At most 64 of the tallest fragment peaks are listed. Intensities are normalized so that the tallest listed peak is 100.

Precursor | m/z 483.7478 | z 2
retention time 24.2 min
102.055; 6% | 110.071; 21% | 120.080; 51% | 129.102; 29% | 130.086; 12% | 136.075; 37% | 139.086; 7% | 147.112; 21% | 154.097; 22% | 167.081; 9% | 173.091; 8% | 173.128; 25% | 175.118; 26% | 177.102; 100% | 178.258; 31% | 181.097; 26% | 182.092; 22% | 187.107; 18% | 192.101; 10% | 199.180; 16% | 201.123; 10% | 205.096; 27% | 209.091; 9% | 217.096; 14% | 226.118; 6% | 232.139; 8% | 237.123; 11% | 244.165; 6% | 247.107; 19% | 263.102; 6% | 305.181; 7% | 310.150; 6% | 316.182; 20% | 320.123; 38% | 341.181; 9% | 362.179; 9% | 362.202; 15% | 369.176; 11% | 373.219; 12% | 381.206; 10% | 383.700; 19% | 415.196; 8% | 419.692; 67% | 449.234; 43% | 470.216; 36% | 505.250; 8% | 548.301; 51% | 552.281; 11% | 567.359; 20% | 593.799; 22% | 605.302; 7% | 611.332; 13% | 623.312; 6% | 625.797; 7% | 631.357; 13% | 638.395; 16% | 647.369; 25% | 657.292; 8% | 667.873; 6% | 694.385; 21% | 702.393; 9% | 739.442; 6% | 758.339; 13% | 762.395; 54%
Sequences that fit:
#1 GFDVVSGGTK: 99%
Modified residues: none | Molecular formula: C42H67N11O15 | Error: -0.8 ppm | Share of listed intensity explained: 38% | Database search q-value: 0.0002
Identified fragments: [(120.08, "imm F"), (129.10, "y_1-H2O"), (130.09, "y_1-NH3"), (147.11, "y_1"), (177.10, "a_2"), (205.10, "b_2"), (305.18, "y_3"), (320.12, "b_3"), (362.20, "y_4"), (449.23, "y_5"), (548.30, "y_6"), (647.37, "y_7"), (762.40, "y_8")]

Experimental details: Digest: trypsin. Fragment spectra were generated by HCD and measured on Orbitrap Fusion Lumos.